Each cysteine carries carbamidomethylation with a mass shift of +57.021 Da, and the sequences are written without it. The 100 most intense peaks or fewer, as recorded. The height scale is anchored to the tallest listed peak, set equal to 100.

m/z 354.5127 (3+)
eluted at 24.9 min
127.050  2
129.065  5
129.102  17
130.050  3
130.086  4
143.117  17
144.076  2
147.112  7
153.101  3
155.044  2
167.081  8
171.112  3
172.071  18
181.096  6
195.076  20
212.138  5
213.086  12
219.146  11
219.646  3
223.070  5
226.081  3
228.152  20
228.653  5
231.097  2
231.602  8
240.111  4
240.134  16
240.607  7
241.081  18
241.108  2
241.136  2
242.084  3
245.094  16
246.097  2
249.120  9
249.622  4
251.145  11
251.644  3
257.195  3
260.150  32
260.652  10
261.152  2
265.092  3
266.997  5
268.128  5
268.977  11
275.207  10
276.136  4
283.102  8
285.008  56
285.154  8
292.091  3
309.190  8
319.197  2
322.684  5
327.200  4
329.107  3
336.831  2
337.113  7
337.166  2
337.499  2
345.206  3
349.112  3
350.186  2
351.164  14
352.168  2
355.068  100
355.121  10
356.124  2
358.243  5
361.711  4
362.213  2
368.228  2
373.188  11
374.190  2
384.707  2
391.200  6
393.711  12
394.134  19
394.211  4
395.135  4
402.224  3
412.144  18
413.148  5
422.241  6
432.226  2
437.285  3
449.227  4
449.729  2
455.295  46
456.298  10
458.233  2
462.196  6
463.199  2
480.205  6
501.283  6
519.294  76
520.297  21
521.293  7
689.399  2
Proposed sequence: EENGIPM[Oxidation]KK
Posterior probability: 0.99
PTMs: oxidation on M7; Mass error: -5.7 ppm; Intensity explained: 41%; Protein match: Inorganic pyrophosphatase 2, mitochondrial (PPA2, Q9H2U2); Residues: 74-82; Measured neutral mass: 1060.516 Da
Identified fragments:
  129.102 y1-H2O+
  130.086 y1-NH3+
  147.112 y1+
  228.152 y4-CH4SO++
  228.653 y4-CH4SO++ iso1
  231.097 a2+
  241.081 b2-H2O+
  242.084 b2-H2O+ iso1
  257.195 y2-H2O+
  260.150 y4++
  260.652 y4++ iso1
  261.152 y4++ iso2
  275.207 y2+
  285.154 int(NGI)
  345.206 y6++
  358.243 y3-CH4SO+
  373.188 int(PM[Oxidation]K)
  374.190 int(PM[Oxidation]K) iso1
  393.711 y7-NH3++
  394.211 y7-NH3++ iso1
  402.224 y7++
  412.144 b4-H2O+
  413.148 b4-H2O+ iso1
  422.241 y3+
  455.295 y4-CH4SO+
  456.298 y4-CH4SO+ iso1
  458.233 y8-NH3++
  501.283 y4-H2O+
  519.294 y4+
  520.297 y4+ iso1
  689.399 y6+

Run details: The sample was prepared from Homo sapiens. Protease for the digest: trypsin. Fragmentation = HCD.